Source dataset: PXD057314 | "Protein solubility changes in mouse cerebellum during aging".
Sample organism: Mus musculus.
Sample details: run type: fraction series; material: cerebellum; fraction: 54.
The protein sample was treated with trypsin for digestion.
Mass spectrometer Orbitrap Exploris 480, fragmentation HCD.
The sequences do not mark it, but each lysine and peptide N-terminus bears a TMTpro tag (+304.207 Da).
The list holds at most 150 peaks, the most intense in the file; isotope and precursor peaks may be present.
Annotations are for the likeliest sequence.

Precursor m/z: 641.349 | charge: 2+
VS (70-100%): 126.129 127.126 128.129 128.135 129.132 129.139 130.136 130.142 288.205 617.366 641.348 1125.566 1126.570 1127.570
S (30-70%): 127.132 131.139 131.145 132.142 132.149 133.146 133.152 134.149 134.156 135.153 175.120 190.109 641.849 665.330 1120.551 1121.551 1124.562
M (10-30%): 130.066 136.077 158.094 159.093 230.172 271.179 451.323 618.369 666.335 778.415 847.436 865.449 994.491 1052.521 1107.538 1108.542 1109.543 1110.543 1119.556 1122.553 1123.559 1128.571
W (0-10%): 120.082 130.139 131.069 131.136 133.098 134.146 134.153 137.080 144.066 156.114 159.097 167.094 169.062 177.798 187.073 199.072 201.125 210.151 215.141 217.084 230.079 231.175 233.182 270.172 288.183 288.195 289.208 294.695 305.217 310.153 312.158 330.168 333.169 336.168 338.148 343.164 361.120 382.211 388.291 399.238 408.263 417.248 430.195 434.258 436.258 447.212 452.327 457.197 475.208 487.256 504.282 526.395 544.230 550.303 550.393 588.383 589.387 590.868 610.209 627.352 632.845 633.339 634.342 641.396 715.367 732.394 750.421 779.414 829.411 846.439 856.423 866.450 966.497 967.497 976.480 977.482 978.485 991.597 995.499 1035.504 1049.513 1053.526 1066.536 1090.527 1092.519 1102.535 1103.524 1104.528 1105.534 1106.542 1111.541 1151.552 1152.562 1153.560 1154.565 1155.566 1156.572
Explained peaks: 175.120 (y1+ +R), 288.205 (y2+ +I), 417.248 (y3+ +E), 504.282 (y4+ +S), 617.366 (y5+ +L), 732.394 (y6+ +D), 846.439 (y7+ +N), 436.258 (b1+ +M), 550.303 (b2+ +N), 665.330 (b3+ +D), 778.415 (b4+ +L), 865.449 (b5+ +S), 994.491 (b6+ +E), 158.094 (y1-NH3+), 271.179 (y2-NH3+), 399.238 (y3-H2O+), 487.256 (y4-NH3+), 715.367 (y6-NH3+), 829.411 (y7-NH3+), 847.436 (b5-H2O+), 976.480 (b6-H2O+), 408.263 (a1+), 750.421 (a4+), 966.497 (a6+), 641.348 (precursor++), 312.158 (internal LSE-H2O), 330.168 (internal LSE), 343.164 (internal NDL), 430.195 (internal NDLS), 305.217 (tag ion), 126.129 (reporter), 127.126 (reporter), 127.132 (reporter), 128.129 (reporter), 128.135 (reporter), 129.132 (reporter), 129.139 (reporter), 130.136 (reporter), 130.139 (reporter), 130.142 (reporter), 131.136 (reporter), 131.139 (reporter), 131.145 (reporter), 132.142 (reporter), 132.149 (reporter), 133.146 (reporter), 133.152 (reporter), 134.146 (reporter), 134.149 (reporter), 134.153 (reporter), 134.156 (reporter), 135.153 (reporter), 159.097 (y1-NH3+ 13C), 289.208 (y2+ 13C), 618.369 (y5+ 13C), 641.849 (precursor++ 13C), 666.335 (b3+ 13C), 779.414 (b4+ 13C), 866.450 (b5+ 13C), 967.497 (a6+ 13C), 977.482 (b6-H2O+ 13C), 978.485 (b6-H2O+ 13C2), 995.499 (b6+ 13C)
Proposed peptide: MNDLSEIR
Probability correct: 0.99
PTMs: only the fixed ones
Formula: C47[13C]7H93N13[15N]2O18S
Calculated monoisotopic mass: 1280.6719 Da
Share of listed intensity explained: 67%
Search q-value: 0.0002
Neutral mass: 1280.683 Da
Order not fixed by the main ion series: none